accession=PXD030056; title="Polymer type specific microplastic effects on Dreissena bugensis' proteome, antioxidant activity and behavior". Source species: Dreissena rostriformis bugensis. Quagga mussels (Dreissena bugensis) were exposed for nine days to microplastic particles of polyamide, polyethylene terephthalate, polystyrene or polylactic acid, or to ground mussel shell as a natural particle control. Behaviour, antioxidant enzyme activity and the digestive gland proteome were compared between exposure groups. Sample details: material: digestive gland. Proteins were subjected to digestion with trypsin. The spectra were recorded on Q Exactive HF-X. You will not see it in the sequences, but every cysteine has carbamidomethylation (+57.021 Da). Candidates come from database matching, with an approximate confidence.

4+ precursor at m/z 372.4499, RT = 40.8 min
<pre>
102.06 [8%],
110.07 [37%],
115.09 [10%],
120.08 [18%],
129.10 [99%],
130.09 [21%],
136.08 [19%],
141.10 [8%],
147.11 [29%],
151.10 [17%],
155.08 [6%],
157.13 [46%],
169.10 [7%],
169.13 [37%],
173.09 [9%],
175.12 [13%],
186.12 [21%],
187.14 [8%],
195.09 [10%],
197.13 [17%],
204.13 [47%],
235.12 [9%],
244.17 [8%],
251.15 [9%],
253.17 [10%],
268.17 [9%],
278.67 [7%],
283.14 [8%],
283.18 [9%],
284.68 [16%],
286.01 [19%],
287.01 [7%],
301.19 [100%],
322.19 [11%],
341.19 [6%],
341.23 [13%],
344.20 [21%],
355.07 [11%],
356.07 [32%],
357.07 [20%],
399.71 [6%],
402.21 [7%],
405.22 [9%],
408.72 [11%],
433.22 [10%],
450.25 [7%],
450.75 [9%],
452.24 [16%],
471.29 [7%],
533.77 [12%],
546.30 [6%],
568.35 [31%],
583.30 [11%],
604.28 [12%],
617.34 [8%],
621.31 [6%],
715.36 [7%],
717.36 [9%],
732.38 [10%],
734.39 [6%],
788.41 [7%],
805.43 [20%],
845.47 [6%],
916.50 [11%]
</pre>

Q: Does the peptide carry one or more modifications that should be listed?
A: No, nothing to report.

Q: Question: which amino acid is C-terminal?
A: It is arginine (R).

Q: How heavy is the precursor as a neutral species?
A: Result 1485.770 Da; calc: (m/z − 1.00728) × 4.

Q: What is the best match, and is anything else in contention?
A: ALHVYSEAGRVER
Match probability: 0.99

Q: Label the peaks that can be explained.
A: 102.06 [imm(E)]; 110.07 [imm(H)]; 136.08 [imm(Y)]; 157.13 [a2]; 175.12 [y1]; 322.19 [b3]; 344.20 [y6^2]; 399.71 [y7-H2O^2]; 408.72 [y7^2]; 452.24 [y8^2]; 533.77 [y9^2]; 583.30 [y10^2]

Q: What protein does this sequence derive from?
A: N-acetylgalactosamine kinase (DPMN_060696, A0A9D4C6E5, Dreissena polymorpha), residues 333 to 345 (not unique: other genes encoding it, 1).

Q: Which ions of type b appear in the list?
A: b3.

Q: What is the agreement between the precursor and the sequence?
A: The expected m/z is 372.4495, making the error +1.1 ppm.

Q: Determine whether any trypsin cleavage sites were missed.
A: Count: 1. Location: after R10.